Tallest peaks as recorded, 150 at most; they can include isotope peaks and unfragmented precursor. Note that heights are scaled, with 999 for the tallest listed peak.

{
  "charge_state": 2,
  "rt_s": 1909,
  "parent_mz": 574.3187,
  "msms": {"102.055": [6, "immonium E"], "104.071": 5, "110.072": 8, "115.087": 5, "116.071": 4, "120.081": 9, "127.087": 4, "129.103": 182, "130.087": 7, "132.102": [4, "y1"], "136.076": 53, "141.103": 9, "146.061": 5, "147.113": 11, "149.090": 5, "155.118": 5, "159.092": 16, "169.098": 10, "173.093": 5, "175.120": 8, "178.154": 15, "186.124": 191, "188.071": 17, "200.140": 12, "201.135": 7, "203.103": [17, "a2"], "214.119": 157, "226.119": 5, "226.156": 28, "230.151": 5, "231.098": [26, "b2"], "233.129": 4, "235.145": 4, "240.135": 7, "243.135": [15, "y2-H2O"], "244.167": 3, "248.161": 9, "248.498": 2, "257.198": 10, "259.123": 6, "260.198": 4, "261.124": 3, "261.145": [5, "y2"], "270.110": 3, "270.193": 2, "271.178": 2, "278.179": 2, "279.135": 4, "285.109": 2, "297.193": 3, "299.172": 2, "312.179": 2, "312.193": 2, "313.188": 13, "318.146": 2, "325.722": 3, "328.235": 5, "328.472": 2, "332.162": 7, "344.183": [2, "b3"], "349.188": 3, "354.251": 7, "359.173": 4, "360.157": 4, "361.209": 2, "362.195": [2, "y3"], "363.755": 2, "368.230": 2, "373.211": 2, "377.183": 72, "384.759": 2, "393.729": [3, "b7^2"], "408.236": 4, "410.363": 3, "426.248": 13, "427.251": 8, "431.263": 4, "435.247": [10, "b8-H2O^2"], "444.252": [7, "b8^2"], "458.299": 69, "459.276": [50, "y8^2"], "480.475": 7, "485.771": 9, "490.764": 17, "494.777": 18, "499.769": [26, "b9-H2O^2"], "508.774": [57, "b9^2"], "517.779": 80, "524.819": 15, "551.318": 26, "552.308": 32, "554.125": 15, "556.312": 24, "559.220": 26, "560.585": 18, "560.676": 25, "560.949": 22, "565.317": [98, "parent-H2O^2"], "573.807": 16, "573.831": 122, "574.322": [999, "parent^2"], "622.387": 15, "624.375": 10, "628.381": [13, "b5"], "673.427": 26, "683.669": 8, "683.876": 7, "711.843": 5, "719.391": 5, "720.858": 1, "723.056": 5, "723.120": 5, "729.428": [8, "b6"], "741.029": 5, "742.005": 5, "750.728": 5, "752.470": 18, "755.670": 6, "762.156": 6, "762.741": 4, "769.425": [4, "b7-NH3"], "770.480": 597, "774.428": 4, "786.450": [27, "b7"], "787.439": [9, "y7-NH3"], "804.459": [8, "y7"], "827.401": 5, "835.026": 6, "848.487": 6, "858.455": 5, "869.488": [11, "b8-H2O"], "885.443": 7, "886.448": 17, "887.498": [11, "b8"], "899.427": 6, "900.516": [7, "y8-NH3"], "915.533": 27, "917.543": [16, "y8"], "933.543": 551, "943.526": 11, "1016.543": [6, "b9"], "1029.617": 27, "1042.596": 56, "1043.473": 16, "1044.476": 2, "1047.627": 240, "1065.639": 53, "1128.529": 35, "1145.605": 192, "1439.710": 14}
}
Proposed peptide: TELRKTGTEL, probability 90%
Formula: C48H86N14O18
Precursor mass error: -1.4 ppm
Matched intensity: 29%
Backbone bonds with an ion: 7 of 9
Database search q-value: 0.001
Protein match: Protein CBFA2T2 (CBFA2T2, O43439)
Protein's organism: Homo sapiens

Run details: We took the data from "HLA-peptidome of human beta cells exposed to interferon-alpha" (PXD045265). Source organism: Homo sapiens. Conditions of this sample: strain: ECN90 beta-cell line; material: pancreatic beta cells; treatment: interferon-alpha; fraction: even HPLC fractions pool. These are peptides measured without any protease digest. Spectra were acquired on Q Exactive HF.